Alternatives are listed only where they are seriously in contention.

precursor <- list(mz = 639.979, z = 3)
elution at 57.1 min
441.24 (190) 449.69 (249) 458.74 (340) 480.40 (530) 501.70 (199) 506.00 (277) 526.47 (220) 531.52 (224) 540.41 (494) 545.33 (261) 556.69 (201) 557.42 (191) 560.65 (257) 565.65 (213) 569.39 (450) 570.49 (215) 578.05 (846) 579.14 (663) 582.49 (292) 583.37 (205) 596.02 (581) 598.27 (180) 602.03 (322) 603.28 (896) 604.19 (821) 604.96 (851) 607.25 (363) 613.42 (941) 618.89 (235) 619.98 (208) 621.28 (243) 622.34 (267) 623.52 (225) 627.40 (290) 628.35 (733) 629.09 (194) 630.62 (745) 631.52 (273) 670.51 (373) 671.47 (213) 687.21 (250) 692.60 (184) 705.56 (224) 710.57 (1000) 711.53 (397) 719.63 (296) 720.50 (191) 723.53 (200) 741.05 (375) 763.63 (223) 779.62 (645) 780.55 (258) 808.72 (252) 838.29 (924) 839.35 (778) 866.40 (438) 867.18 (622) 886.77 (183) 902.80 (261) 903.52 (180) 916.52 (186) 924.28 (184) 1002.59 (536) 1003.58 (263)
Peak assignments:
458.74: b(10)++
480.40: y(4)
540.41: b(11)++
604.96: b(12)++
670.51: b(13)++
710.57: y(6)
711.53: y(6) M+1
741.05: y(13)++
763.63: b(15)++
838.29: y(15)++
866.40: y(16)++
886.77: b(17)++
916.52: b(10)
924.28: y(17)++
1002.59: y(8)
1003.58: y(8) M+1
Sequence: ADGPPHGGVQYEMVSVFK
Confidence: confident
Mods: none; Molecular formula: C86H128N22O26S; Monoisotopic mass: 1916.9091 Da; Matched intensity: 30%; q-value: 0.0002; Source protein: Plexin-A2 (Plxna2, P70207); Location: 460-477; Measured neutral mass: 1916.915 Da

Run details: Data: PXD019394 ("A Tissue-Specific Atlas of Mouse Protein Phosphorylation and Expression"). The origin of the sample is Mus musculus. The digestion used trypsin. The peptide ions were fragmented by CID; the mass spectrometer was LTQ Orbitrap. Fragment m/z values are accurate only to about 0.5.